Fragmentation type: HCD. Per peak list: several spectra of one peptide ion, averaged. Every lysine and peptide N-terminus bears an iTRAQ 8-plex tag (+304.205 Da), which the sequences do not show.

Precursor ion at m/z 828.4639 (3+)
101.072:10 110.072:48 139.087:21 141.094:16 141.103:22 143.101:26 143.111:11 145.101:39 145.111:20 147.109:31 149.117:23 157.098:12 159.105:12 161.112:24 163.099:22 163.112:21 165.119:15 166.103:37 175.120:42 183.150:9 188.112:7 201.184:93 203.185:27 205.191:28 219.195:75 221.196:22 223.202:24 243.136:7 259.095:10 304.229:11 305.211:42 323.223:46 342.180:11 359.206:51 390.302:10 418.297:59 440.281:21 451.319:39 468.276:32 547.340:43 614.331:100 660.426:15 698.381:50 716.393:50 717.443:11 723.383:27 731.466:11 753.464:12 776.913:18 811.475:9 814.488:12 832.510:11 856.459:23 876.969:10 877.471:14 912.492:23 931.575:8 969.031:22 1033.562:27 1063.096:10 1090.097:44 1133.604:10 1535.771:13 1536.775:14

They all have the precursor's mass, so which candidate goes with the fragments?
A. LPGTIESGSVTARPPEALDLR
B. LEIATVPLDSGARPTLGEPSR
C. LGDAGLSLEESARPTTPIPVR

Choice B, LEIATVPLDSGARPTLGEPSR.

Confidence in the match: confident
Ions assigned:
- y1, 175.120
- whole tag, 305.211
- y3-17, 342.180
- y3, 359.206
- a1, 390.302
- b1, 418.297
- b2, 547.340
- y12^2+, 614.331
- b3, 660.426
- b4, 731.466
- y15^2+, 776.913
- b5, 832.510
- y8, 856.459
- y17^2+, 876.969
- y17^2+ isotope, 877.471
- y18^2+, 912.492
- b6, 931.575
- y19^2+, 969.031
- y20^2+, 1033.562
- b18^2+, 1063.096
- y15-17, 1535.771
- y15-17 isotope, 1536.775